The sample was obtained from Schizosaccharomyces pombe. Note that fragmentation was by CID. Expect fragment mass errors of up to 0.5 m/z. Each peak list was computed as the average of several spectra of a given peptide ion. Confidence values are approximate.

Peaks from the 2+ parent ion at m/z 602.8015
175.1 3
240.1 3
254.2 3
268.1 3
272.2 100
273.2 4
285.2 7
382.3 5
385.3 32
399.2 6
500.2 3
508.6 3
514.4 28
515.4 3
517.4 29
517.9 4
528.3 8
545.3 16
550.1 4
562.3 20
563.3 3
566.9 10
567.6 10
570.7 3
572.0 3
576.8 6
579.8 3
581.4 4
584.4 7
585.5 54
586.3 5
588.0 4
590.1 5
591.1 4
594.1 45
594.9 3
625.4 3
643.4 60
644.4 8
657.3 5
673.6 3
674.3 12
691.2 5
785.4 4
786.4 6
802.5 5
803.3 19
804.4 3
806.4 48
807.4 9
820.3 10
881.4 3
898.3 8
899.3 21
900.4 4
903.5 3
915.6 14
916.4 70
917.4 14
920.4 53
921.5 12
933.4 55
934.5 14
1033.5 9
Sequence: GNLNYEEIPR, probability 99%
Modifications: none; Molecular formula: C52H81N15O18; Monoisotopic mass: 1203.5884 Da; Explained intensity: 76%; Bonds covered: 8 of 9; Protein: Fatty acid synthase subunit alpha (fas2, Q10289); Protein's organism: Schizosaccharomyces pombe
Fragment annotation:
272.2 y2+
916.4 b8-NH3+
643.4 y5+
933.4 b8+
920.4 y7+
806.4 y6+
594.1 precursor-H2O++
385.3 y3+
517.4 y8++
514.4 y4+
562.3 b5+
803.3 b7-NH3+
545.3 b5-NH3+
917.4 b8-NH3+ iso1
934.5 b8+ iso1
921.5 y7+ iso1
674.3 b6-NH3+
820.3 b7+
1033.5 y8+
807.4 y6+ iso1
644.4 y5+ iso1
285.2 b3+
399.2 b4+
382.3 b4-NH3+
691.2 b6+
515.4 y4+ iso1
563.3 b5+ iso1
254.2 y2-H2O+
804.4 b7-NH3+ iso1
175.1 y1+
903.5 y7-NH3+
625.4 y5-H2O+
268.1 b3-NH3+